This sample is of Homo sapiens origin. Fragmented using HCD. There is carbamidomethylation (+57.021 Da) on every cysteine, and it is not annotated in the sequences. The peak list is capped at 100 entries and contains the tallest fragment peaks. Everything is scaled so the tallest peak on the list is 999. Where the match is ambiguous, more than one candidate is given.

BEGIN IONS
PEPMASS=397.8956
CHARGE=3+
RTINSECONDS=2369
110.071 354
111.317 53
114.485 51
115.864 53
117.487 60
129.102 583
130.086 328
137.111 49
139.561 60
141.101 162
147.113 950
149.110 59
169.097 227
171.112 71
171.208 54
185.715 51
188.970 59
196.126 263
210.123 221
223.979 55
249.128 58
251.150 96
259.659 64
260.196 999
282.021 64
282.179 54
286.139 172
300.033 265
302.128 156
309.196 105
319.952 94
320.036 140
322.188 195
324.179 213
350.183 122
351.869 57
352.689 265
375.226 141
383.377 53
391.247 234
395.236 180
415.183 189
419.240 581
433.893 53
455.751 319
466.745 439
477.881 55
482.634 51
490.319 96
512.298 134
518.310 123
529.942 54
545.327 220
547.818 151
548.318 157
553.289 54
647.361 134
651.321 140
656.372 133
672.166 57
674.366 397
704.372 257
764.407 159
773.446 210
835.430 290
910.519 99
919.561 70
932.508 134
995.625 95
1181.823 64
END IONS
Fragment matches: 110.071 is imm H | 129.102 is y1-H2O | 130.086 is y1-NH3 | 141.101 is a2 | 147.113 is y1 | 169.097 is b2 | 171.112 is internal GL | 210.123 is b4^2 | 251.150 is internal IH | 259.659 is b5^2 | 260.196 is y2 | 282.179 is b3 | 286.139 is internal VEG | 322.188 is internal AIH | 324.179 is b6^2 | 352.689 is b7^2 | 375.226 is y3 | 391.247 is a4 | 415.183 is internal EGLD | 419.240 is b4 | 455.751 is y8^2 | 466.745 is b9^2 | 512.298 is y9^2 | 518.310 is b5 | 545.327 is y5 | 547.818 is y10^2 | 548.318 is y10^2 13C | 647.361 is b6 | 656.372 is y6-H2O | 674.366 is y6 | 704.372 is b7 | 773.446 is y7
Match: PAIHVEGLDIK
Chance of being right: 99%
Molecular formula: C54H90N14O16; Theoretical neutral mass: 1190.6659 Da; Error: -0.8 ppm; Bonds covered: 10 of 10; Source protein: Neuroblast differentiation-associated protein AHNAK (AHNAK, Q09666); Neutral mass: 1190.665 Da; Order taken from the database: none